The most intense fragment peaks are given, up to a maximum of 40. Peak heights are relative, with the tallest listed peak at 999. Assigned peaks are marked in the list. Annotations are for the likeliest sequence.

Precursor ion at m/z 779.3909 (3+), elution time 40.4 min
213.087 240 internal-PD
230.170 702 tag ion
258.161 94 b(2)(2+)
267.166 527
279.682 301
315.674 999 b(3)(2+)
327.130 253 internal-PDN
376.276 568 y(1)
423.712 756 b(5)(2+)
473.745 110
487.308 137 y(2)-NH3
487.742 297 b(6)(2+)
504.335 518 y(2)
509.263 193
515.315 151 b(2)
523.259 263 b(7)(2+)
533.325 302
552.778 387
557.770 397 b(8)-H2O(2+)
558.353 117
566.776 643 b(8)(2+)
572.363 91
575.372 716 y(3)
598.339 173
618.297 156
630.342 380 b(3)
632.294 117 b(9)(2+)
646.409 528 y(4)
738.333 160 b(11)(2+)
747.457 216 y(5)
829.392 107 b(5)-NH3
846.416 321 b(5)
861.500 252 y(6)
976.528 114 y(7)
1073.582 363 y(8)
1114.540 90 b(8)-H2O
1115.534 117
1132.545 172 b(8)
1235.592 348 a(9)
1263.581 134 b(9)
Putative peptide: (tmt)-ERN(deam)TDQASMPDNTAAQK(tmt) 0.99
PTMs: a TMT 6/10/11-plex tag on the N-terminus, deamidation on N3 and a TMT 6/10/11-plex tag on K17; Molecular formula: C89[13C]8H160N26[15N]2O36S; Bond coverage: 14 of 16; Neutral mass: 2335.151 Da

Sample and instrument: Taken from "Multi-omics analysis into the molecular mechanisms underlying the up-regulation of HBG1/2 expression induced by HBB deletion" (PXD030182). The sample under study is from Homo sapiens. Sample details: strain: HUDEP2; material: cells; mixed conditions: wild type and HBB knockout. Proteolysis was carried out with trypsin. MS instrument: LTQ Orbitrap | fragmentation: HCD.